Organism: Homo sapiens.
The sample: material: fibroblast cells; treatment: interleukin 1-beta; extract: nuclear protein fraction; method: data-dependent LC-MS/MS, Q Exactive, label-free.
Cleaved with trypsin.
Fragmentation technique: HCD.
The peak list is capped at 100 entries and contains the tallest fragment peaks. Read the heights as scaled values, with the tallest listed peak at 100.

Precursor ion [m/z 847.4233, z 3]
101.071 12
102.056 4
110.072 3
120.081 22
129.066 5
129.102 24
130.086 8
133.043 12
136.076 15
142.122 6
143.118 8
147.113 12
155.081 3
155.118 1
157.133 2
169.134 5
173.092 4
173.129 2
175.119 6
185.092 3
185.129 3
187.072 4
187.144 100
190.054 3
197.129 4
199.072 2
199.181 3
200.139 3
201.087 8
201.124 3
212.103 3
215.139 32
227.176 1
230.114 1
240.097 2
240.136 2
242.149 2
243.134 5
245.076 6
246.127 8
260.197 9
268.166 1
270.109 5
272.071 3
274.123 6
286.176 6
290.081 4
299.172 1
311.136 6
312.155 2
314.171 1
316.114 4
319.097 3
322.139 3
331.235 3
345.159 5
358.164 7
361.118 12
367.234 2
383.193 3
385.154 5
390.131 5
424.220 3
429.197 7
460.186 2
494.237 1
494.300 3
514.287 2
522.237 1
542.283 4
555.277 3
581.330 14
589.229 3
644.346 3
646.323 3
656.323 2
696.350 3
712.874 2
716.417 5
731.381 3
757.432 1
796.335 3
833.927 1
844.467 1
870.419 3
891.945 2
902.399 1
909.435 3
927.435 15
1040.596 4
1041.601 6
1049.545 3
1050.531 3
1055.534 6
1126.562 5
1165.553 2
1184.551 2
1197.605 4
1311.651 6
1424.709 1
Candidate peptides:
1) TIAEC(cam)LADELINAAKGSSN(deam)SYAIK, 0.99
Mods: carbamidomethylation on C5 and deamidation on N19
Error: +0.2 ppm
Explained intensity: 68%
Backbone bonds with an ion: 16 of 23
Residues the ladder does not order: T1-I2, E4-D8, E9-L10
Peak identities:
* 102.056 = imm. E
* 129.102 = y1-H2O
* 130.086 = y1-NH3
* 133.043 = imm. C(cam)
* 136.076 = imm. Y
* 147.113 = y1
* 157.133 = internal IA-CO
* 173.092 = internal AE-CO
* 185.129 = internal IA
* 187.072 = internal AD
* 187.144 = a2
* 197.129 = b2-H2O
* 199.181 = internal LI-CO
* 200.139 = internal AK
* 201.087 = internal AE
* 215.139 = b2
* 227.176 = internal LI
* 243.134 = internal EL
* 245.076 = internal DE
* 246.127 = internal C(cam)L-CO
* 260.197 = y2
* 268.166 = b3-H2O
* 272.071 = internal EC(cam)-H2O
* 274.123 = internal C(cam)L
* 286.176 = b3
* 290.081 = internal EC(cam)
* 299.172 = internal INA
* 314.171 = internal IAE
* 316.114 = internal ADE
* 322.139 = internal SYA
* 331.235 = y3
* 345.159 = internal C(cam)LA
* 361.118 = internal AEC(cam)
* 383.193 = y7-H2O++
* 429.197 = internal LADE
* 460.186 = internal C(cam)LAD
* 494.300 = y4
* 555.277 = y11-NH3++
* 581.330 = y5
* 656.323 = y13++
* 696.350 = y6
* 712.874 = y14++
* 833.927 = y16++
* 870.419 = y8
* 909.435 = y9-H2O
* 927.435 = y9
* 1055.534 = y10
* 1126.562 = y11
* 1197.605 = y12
* 1311.651 = y13